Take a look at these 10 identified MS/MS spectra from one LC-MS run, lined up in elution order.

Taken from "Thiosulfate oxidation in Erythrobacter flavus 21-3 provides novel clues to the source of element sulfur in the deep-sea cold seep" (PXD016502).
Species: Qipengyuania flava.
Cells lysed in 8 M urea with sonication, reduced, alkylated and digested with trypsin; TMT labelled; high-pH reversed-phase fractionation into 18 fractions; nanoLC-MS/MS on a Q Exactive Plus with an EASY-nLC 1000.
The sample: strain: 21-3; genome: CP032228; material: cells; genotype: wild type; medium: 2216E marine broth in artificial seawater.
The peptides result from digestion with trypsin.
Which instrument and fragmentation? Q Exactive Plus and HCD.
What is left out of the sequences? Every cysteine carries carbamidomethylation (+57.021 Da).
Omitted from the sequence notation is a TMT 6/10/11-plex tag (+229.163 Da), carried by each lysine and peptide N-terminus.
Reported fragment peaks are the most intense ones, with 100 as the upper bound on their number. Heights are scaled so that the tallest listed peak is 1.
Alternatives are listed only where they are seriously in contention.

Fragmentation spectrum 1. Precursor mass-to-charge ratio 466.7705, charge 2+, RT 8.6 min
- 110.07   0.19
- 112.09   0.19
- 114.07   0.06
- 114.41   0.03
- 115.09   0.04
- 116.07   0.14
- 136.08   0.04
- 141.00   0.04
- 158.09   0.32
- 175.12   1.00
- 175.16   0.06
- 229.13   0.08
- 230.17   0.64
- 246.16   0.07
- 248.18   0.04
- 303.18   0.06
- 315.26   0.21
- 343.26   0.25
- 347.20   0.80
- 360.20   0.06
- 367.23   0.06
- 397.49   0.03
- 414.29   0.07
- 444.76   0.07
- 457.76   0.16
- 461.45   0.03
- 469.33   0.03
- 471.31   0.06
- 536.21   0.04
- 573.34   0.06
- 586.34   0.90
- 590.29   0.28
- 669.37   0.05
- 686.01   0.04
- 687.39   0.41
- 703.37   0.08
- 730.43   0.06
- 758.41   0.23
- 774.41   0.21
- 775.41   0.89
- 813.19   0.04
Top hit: LAGDTAR (0.99)
Modifications: only the fixed ones; Elemental formula: C36[13C]4H70N11[15N]O13; Intensity explained: 71%; Stretches of unproven order: none
Peaks accounted for:
112.09: Imm-R-NH3
158.09: y1-NH3
175.12: y1
229.13: y2-NH3
230.17: whole tag
246.16: y2
315.26: a1
343.26: b1
347.20: y3
414.29: b2
457.76: parent-H2O 2+
471.31: b3
586.34: b4
590.29: y6
669.37: b5-H2O
687.39: b5
730.43: a6
758.41: b6

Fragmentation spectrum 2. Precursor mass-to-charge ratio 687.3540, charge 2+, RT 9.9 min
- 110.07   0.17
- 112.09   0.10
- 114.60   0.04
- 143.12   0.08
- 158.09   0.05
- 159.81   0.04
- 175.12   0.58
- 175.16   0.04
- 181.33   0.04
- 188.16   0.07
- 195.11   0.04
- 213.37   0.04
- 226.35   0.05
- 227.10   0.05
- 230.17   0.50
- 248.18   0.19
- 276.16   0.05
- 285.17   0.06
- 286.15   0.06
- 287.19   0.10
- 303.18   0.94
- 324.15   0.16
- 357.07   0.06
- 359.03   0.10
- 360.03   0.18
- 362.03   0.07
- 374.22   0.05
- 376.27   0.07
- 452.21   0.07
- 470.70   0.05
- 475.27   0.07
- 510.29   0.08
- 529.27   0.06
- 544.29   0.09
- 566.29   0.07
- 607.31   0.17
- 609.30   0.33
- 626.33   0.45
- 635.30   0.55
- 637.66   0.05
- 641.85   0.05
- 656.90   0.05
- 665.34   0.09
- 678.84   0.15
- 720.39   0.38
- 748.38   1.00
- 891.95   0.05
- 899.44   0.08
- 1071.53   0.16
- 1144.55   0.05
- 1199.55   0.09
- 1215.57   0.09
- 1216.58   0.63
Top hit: GSTCLPPEQR (0.99)
Modifications: only the fixed ones; Elemental formula: C54[13C]4H97N16[15N]O19S; Intensity explained: 69%; Stretches of unproven order: P7-E8
Peaks accounted for:
112.09: Imm-R-NH3
158.09: y1-NH3
175.12: y1
195.11: int. PP
227.10: int. PE
230.17: whole tag
285.17: y2-H2O
286.15: y2-NH3
287.19: b1
303.18: y2
324.15: int. PPE
374.22: b2
452.21: int. PPEQ
475.27: b3
529.27: y4
607.31: a4
609.30: y5-NH3
626.33: y5
635.30: b4
678.84: parent-NH3 2+
720.39: a5
748.38: b5
899.44: y7
1071.53: b8

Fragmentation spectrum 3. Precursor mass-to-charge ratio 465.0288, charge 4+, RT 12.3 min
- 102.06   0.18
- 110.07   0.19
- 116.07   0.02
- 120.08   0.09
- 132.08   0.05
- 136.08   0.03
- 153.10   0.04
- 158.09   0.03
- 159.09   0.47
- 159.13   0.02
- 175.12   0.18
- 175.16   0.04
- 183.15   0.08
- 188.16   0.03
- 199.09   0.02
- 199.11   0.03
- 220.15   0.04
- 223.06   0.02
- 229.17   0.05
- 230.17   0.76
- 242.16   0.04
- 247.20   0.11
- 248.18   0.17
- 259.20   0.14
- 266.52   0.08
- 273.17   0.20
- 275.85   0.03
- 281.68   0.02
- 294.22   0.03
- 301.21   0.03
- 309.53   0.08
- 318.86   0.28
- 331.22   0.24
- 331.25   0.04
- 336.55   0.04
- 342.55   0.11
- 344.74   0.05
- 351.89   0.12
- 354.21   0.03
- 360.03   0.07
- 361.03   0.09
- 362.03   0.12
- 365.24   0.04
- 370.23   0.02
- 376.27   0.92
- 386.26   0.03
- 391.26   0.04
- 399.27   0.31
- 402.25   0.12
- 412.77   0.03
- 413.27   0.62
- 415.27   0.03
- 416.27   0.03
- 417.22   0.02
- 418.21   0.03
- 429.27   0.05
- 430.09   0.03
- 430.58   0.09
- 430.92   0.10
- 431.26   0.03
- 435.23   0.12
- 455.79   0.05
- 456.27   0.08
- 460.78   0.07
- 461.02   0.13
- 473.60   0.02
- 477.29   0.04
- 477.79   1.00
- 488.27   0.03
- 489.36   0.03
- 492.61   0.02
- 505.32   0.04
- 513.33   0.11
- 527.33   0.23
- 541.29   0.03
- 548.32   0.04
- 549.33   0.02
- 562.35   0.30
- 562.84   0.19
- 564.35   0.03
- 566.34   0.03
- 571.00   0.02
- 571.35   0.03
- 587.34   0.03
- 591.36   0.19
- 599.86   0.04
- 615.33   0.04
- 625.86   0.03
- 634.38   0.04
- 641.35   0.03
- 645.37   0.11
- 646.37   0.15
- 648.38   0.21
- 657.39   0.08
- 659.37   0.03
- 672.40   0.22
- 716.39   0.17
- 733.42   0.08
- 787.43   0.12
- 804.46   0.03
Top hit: KTHEVAGNWK (0.99)
Modifications: only the fixed ones; Elemental formula: C76[13C]12H140N19[15N]3O21; Intensity explained: 58%; Stretches of unproven order: none
Peaks accounted for:
102.06: Imm-E
110.07: Imm-H
159.09: Imm-W
230.17: whole tag
273.17: y2-NH3 2+
275.85: b3 3+
281.68: y2 2+
294.22: b1 2+
318.86: b4 3+
344.74: b2 2+
351.89: b5 3+
376.27: y1
413.27: b3 2+
460.78: parent-NH3 4+
461.02: parent-NH3 4+ M+1
477.79: b4 2+
527.33: b5 2+
562.35: y2
562.84: b6 2+
591.36: b7 2+
648.38: b8 2+
659.37: y3-NH3
716.39: y4-NH3
733.42: y4
787.43: y5-NH3
804.46: y5

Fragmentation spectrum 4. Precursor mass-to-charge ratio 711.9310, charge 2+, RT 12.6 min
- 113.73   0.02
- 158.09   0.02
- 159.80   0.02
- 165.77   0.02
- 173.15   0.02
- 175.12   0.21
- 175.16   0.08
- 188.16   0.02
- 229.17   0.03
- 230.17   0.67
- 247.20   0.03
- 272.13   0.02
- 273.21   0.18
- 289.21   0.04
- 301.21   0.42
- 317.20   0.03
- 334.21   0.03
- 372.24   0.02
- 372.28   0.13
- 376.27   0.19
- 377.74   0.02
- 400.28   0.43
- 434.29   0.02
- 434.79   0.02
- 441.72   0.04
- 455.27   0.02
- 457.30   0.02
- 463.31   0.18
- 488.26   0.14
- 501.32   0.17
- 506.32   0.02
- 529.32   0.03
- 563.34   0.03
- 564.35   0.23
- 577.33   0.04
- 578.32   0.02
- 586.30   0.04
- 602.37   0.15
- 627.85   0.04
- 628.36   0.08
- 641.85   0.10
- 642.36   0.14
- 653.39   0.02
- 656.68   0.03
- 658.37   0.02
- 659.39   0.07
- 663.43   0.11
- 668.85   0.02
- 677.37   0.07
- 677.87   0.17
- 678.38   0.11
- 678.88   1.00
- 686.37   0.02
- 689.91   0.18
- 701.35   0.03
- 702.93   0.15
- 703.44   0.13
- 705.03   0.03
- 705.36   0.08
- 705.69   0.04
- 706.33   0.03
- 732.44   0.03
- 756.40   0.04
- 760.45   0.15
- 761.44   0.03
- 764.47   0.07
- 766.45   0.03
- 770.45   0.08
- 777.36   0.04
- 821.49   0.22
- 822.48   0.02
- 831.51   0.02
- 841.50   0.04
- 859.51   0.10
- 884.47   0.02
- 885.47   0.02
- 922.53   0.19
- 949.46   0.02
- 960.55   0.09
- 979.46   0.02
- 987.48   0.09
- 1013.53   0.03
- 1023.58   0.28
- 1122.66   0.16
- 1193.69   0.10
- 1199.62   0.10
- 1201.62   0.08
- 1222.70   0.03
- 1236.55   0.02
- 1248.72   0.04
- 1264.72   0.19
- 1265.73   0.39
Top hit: AVTTGTVTSK (0.99)
Modifications: only the fixed ones; Elemental formula: C56[13C]8H113N13[15N]2O20; Intensity explained: 48%; Stretches of unproven order: none
Peaks accounted for:
230.17: whole tag
273.21: a1
301.21: b1
372.28: a2
376.27: y1
400.28: b2
463.31: y2
501.32: b3
564.35: y3
602.37: b4
659.39: b5
663.43: y4
702.93: parent-H2O 2+
760.45: b6
764.47: y5
821.49: y6
831.51: a7
841.50: b7-H2O
859.51: b7
922.53: y7
960.55: b8
1023.58: y8
1122.66: y9

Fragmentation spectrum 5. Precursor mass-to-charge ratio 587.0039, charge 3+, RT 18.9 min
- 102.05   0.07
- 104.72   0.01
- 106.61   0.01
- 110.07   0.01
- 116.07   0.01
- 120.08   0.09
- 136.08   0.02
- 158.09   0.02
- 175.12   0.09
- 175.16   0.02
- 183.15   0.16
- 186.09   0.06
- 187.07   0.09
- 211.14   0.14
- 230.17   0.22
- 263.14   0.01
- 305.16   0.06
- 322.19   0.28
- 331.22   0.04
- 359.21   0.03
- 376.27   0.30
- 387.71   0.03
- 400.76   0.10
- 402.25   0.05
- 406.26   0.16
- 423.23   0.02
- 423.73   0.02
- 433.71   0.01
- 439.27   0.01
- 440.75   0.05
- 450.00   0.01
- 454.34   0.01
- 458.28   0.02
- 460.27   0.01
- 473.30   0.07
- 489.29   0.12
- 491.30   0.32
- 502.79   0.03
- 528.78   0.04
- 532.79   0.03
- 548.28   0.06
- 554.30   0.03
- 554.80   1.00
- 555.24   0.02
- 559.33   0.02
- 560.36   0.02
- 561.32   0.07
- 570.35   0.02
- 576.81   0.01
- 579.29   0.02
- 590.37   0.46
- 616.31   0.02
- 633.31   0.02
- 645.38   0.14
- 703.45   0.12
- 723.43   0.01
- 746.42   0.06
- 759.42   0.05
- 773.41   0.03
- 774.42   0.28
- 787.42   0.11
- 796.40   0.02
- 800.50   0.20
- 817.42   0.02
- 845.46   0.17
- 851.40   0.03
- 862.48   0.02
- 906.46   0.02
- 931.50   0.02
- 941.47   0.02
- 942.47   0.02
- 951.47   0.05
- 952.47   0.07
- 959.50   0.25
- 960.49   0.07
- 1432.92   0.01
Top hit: TASVGEANPLVDK (0.99)
Modifications: only the fixed ones; Elemental formula: C71[13C]8H133N17[15N]2O25; Intensity explained: 54%; Source protein: Uncharacterized protein (EKJ_00220, A0A3T1CDX0); Position in protein: 72-84; Stretches of unproven order: V4-G5
Peaks accounted for:
102.05: Imm-E
158.09: int. AN-CO
183.15: int. PL-CO
186.09: int. AN
187.07: int. GE
211.14: int. PL
230.17: whole tag
331.22: b1
376.27: y1
400.76: y5 2+
402.25: b2
489.29: b3
491.30: y2
570.35: b4-H2O
590.37: y3
645.38: b5
703.45: y4
746.42: a6
774.42: b6
800.50: y5
845.46: b7
931.50: a8
942.47: b8-NH3
959.50: b8

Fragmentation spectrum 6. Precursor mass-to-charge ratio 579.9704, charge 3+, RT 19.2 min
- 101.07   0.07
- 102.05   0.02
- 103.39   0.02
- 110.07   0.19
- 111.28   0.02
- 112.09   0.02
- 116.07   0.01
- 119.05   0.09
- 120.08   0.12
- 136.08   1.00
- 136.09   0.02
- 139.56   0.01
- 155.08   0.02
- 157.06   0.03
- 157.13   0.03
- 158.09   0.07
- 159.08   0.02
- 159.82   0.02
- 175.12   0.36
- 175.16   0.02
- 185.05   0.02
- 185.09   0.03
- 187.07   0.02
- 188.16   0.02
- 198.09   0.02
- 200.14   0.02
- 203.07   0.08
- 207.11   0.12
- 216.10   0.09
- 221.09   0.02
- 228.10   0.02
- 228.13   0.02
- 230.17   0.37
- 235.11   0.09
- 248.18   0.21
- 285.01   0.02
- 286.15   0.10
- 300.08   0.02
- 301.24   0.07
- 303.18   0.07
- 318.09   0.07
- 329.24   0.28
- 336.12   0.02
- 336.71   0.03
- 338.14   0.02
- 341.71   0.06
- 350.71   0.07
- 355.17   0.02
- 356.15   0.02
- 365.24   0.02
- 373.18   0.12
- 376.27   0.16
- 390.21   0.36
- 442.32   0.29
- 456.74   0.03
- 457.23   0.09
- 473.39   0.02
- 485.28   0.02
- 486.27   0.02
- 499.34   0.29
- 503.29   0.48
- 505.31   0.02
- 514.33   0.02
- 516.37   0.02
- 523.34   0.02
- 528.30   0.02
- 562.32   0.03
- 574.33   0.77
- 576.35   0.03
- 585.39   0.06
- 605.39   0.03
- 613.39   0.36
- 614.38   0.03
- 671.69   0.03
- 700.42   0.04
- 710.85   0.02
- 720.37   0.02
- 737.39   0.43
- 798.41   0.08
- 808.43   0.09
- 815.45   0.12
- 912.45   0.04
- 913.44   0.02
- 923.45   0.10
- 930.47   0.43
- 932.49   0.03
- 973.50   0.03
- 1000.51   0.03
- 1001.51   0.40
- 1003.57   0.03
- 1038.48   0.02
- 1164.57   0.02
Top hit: VLGNSDDAYALSQR (0.99)
Modifications: only the fixed ones; Elemental formula: C71[13C]4H121N20[15N]O26; Intensity explained: 80%; Stretches of unproven order: none
Peaks accounted for:
101.07: Imm-Q
112.09: Imm-R-NH3
136.08: Imm-Y
158.09: y1-NH3
159.08: int. DA-CO
175.12: y1
185.05: int. SD-H2O
187.07: int. DA
198.09: int. SQ-H2O
203.07: int. SD
207.11: int. AY-CO
216.10: int. SQ
230.17: whole tag
235.11: int. AY
286.15: y2-NH3
300.08: int. SDD-H2O
301.24: a1
303.18: y2
318.09: int. SDD
329.24: b1
373.18: y3-NH3
390.21: y3
442.32: b2
485.28: y4-H2O
486.27: y4-NH3
499.34: b3
503.29: y4
574.33: y5
585.39: a4
613.39: b4
700.42: b5
720.37: y6-NH3
737.39: y6
798.41: b6-NH3
808.43: y7
815.45: b6
912.45: b7-H2O
913.44: b7-NH3
923.45: y8
930.47: b7
1001.51: b8
1038.48: y9
1164.57: b9

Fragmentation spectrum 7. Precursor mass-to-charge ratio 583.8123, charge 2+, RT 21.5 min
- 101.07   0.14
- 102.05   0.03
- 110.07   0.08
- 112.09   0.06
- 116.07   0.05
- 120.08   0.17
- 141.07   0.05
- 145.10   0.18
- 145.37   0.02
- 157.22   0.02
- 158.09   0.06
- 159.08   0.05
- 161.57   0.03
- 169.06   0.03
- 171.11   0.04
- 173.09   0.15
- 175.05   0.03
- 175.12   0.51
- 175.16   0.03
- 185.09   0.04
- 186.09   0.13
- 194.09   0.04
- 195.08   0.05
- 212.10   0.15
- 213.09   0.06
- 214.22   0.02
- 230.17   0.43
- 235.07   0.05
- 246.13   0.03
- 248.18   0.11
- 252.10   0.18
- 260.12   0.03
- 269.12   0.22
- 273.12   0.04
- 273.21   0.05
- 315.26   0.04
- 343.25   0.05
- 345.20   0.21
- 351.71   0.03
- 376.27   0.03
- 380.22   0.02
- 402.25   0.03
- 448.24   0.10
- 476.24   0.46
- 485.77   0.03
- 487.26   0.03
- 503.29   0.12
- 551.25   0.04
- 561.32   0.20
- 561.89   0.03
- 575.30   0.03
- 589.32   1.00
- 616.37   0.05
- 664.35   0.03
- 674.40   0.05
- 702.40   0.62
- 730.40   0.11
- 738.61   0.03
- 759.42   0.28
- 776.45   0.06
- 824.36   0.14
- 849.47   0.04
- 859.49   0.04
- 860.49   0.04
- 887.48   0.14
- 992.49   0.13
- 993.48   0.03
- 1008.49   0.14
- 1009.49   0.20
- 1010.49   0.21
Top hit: ICIGGFDR (0.95)
Modifications: only the fixed ones; Elemental formula: C48[13C]4H84N13[15N]O14S; Intensity explained: 25%; Source protein: TetR/AcrR family transcriptional regulator (D0Y83_00845, A0A5P6N7T1); Position in protein: 132-139; Stretches of unproven order: F6-D7
Peaks accounted for:
112.09: Imm-R-NH3
120.08: Imm-F
158.09: y1-NH3
175.12: y1
230.17: whole tag
273.12: y2-NH3
315.26: a1
343.25: b1
503.29: b2
551.25: y5
575.30: parent-NH3 2+
616.37: b3
664.35: y6
730.40: b5
824.36: y7
992.49: b7

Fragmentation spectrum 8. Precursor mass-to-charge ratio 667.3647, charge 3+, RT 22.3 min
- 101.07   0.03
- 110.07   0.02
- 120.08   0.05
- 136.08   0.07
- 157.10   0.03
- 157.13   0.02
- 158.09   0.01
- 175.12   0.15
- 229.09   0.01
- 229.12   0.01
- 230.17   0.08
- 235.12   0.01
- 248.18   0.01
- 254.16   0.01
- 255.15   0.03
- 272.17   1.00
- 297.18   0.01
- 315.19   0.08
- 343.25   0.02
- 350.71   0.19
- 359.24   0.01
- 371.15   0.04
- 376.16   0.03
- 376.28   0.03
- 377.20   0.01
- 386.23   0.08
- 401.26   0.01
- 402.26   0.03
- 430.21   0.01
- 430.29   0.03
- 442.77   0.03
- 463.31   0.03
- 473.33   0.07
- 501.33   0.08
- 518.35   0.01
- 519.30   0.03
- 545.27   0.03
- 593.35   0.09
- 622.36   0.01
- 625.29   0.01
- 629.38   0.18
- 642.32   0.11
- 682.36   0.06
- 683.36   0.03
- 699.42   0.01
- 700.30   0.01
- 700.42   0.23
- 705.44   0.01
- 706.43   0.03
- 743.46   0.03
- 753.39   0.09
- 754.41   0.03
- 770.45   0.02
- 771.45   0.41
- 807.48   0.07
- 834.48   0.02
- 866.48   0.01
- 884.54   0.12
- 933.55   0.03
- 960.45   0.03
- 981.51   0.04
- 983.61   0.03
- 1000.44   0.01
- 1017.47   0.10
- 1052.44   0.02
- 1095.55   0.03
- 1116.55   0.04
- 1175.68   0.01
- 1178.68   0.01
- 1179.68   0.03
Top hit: ISAQAAIVGGNFPSADPR (0.99)
Modifications: only the fixed ones; Elemental formula: C85[13C]4H143N24[15N]O27; Intensity explained: 68%; Source protein: non-specific protein-tyrosine kinase (D0Y83_12430, A0A5P6ND65); Position in protein: 274-291; Stretches of unproven order: G10-F12, S14-D16
Peaks accounted for:
101.07: Imm-Q
120.08: Imm-F
157.10: int. VG
158.09: y1-NH3
175.12: y1
229.09: int. GGN
230.17: whole tag
254.16: y2-H2O
255.15: y2-NH3
272.17: y2
343.25: b1
371.15: int. PSAD
376.16: int. GGNF
430.29: b2
473.33: a3
501.33: b3
545.27: y5
625.29: y6-NH3
629.38: b4
642.32: y6
700.42: b5
743.46: a6
771.45: b6
884.54: b7
960.45: y9
983.61: b8
1000.44: y10-NH3
1017.47: y10

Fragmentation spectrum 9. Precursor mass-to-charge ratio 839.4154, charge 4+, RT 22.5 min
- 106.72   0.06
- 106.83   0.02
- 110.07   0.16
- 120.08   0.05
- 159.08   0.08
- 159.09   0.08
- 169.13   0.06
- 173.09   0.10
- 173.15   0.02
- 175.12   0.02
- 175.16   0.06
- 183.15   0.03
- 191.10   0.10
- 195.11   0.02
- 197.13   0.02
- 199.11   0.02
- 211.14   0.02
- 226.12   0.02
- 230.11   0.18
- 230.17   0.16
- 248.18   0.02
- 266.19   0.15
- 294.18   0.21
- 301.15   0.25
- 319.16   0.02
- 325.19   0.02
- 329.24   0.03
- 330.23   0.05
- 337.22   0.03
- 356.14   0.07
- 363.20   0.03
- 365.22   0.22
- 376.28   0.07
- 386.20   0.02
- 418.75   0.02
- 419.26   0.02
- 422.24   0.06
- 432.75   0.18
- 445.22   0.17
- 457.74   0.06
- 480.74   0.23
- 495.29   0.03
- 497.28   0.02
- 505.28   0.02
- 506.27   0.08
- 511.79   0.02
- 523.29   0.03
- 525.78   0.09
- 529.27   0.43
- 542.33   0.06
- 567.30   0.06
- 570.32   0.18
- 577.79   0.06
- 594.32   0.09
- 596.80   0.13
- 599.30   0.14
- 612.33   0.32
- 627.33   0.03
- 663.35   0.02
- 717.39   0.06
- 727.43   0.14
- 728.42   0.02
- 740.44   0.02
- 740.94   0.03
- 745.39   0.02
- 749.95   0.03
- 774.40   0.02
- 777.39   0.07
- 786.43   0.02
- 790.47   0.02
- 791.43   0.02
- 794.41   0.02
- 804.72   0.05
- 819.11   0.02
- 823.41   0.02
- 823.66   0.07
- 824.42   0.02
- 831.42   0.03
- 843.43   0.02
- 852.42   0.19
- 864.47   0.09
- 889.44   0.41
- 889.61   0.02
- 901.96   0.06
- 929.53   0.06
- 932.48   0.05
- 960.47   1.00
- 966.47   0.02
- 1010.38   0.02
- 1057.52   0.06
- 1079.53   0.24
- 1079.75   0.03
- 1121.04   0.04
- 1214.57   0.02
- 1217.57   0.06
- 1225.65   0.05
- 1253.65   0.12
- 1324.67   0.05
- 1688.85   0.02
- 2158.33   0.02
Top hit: QQQIHWM(+15.99)PEEVPLGEDCRDWAQK (0.90)
Modifications: oxidation on M7; Elemental formula: C141[13C]8H226N38[15N]2O44S2; Intensity explained: 23%; Source protein: Ribonucleoside-diphosphate reductase subunit beta (D0Y83_04475, A0A222EZ28); Position in protein: 25-47; Stretches of unproven order: Q1-I4, P8-E9, P12-D16, C17-Q22
Peaks accounted for:
110.07: Imm-H
159.09: Imm-W
230.17: whole tag
330.23: a1
376.28: y1
432.75: b5 2+
525.78: b6 2+
596.80: y7 2+
599.30: b7 2+
727.43: b4
823.41: parent-CH4SO 4+
823.66: parent-CH4SO 4+ M+1
843.43: y12-H2O 2+
852.42: y12 2+
864.47: b5
901.96: y13 2+
966.47: y14 2+
1079.53: y16 2+

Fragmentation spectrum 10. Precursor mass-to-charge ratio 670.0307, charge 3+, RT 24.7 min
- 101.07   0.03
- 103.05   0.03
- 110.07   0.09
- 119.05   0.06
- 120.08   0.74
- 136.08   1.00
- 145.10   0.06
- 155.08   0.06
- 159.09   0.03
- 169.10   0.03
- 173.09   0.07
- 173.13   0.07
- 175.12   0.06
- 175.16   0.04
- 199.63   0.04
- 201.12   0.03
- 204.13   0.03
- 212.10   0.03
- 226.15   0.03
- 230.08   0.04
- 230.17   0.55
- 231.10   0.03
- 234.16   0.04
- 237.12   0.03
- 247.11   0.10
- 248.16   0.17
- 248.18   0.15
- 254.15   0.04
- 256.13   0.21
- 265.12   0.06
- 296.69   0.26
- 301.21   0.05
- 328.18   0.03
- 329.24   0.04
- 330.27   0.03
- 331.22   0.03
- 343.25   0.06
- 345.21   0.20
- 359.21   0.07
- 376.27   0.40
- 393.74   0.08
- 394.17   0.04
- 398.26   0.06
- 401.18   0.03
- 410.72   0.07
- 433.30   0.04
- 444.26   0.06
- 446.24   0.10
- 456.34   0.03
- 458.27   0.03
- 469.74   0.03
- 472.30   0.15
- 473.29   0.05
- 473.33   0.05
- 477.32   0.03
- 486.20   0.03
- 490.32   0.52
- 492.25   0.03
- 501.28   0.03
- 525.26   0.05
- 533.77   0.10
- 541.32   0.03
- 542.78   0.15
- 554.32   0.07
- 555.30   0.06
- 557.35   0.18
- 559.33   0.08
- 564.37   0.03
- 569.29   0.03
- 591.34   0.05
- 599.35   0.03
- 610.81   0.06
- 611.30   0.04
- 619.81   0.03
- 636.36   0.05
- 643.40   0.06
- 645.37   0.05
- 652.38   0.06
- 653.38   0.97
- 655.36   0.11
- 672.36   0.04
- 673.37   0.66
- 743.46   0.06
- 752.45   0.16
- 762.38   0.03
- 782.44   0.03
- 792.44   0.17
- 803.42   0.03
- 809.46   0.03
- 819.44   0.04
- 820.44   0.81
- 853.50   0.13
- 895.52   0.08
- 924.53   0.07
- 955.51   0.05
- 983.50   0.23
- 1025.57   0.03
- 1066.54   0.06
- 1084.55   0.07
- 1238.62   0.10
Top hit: EISNFYTATVYNK (0.99)
Modifications: only the fixed ones; Elemental formula: C87[13C]8H144N18[15N]2O27; Intensity explained: 67%; Stretches of unproven order: none
Peaks accounted for:
120.08: Imm-F
136.08: Imm-Y
145.10: int. TA-CO
155.08: int. TA-H2O
173.09: int. TA
173.13: int. IS-CO
201.12: int. IS
230.17: whole tag
237.12: int. YT-CO
247.11: int. YT-H2O
265.12: int. YT
331.22: a1
359.21: b1
376.27: y1
472.30: b2
473.29: y2-NH3
490.32: y2
541.32: b3-H2O
559.33: b3
636.36: y3-NH3
645.37: a4
653.38: y3
655.36: b4-H2O
673.37: b4
752.45: y4
792.44: a5
803.42: b5-NH3
820.44: b5
853.50: y5
924.53: y6
955.51: a6
983.50: b6
1025.57: y7
1066.54: b7-H2O
1084.55: b7
1238.62: b9-H2O